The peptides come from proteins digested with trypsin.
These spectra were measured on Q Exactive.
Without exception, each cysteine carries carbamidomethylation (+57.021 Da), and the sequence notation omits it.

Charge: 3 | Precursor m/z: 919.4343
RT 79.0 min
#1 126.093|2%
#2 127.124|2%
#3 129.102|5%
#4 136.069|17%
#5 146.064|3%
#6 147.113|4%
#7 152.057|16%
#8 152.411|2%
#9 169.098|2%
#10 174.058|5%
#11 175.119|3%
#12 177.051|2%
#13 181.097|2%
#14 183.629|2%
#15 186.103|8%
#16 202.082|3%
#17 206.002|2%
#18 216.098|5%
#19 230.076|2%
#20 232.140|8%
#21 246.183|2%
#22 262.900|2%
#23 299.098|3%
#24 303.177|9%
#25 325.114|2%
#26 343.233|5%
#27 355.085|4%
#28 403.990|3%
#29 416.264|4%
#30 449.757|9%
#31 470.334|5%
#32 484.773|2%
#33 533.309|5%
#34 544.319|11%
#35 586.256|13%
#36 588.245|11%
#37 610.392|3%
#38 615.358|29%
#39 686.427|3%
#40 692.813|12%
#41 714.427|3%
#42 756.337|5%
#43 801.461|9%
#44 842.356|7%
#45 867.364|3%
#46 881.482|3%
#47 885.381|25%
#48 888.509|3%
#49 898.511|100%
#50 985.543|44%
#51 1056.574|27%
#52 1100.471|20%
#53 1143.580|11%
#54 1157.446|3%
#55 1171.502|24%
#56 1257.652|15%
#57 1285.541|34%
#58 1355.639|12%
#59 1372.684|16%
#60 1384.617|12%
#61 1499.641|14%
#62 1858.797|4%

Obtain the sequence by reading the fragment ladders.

The neutral mass is 2755.281 Da for the 3+ precursor at m/z 919.4343.

y-ion series, C-terminus onward, starting at 19.018 (water plus a proton):
y1 175.119: +156.101 = R
y2 232.140: +57.021 = G
y3 303.177: +71.037 = A
y4 416.264: +113.087 = L/I
y5 544.319: +128.055 = Q
y6 615.358: +71.039 = A
y7 714.427: +99.069 = V
y8 801.461: +87.034 = S
y9 898.511: +97.050 = P
y10 985.543: +87.032 = S
y11 1056.574: +71.031 = A
y13 1257.652: +201.078 = possibly N + S (order not shown)
y14 1372.684: +115.032 = D
From: last y ion; to: whole peptide (MH+); difference: 1383.60 = a gap that this step does not resolve

b series read N-terminus first; origin at a proton (1.007):
b1 174.058: +173.051 = M with the terminal +42.01
b? 588.245: +414.187 = a gap that this step does not resolve
b? 756.337: +168.092 = possibly A + P (order not shown)
b? 885.381: +129.044 = E
b? 1100.471: +215.090 = possibly N + T, or Q + S (order not shown)
b? 1171.502: +71.031 = A
b? 1285.541: +114.039 = N
b? 1384.617: +99.076 = V
b? 1499.641: +115.024 = D
b? 1858.797: +359.156 = a gap that this step does not resolve

So far the sequence reads (+42.01)-M{414.187}{168.092}E{215.090}ANVD{201.078}ASPSVAQLAGR, with masses in place of the unread parts. Each L may be isoleucine.

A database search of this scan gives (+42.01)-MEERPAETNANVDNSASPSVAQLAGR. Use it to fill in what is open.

The gap of 414.187 is EER, calculated 414.186.
The gap of 168.092 is PA, calculated 168.090.
The gap of 215.090 is TN, calculated 215.091.
The gap of 201.078 is NS, calculated 201.075.
The peptide's calculated mass is 2755.283 Da.

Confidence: 99%
Peak identities:
* 146.064 = a1
* 169.098 = internal-PA
* 174.058 = b1
* 175.119 = y1
* 202.082 = internal-NS
* 216.098 = internal-TN
* 230.076 = internal-DN
* 232.140 = y2
* 303.177 = y3
* 416.264 = y4
* 449.757 = y9^2+
* 544.319 = y5
* 586.256 = b10^2+
* 588.245 = b4
* 615.358 = y6
* 692.813 = b12^2+
* 714.427 = y7
* 756.337 = b6
* 801.461 = y8
* 842.356 = b15-17^2+
* 867.364 = b7-18
* 881.482 = y9-17
* 885.381 = b7
* 898.511 = y9
* 985.543 = y10
* 1056.574 = y11
* 1100.471 = b9
* 1171.502 = b10
* 1257.652 = y13
* 1285.541 = b11
* 1355.639 = y14-17
* 1372.684 = y14
* 1384.617 = b12
* 1499.641 = b13
* 1858.797 = b17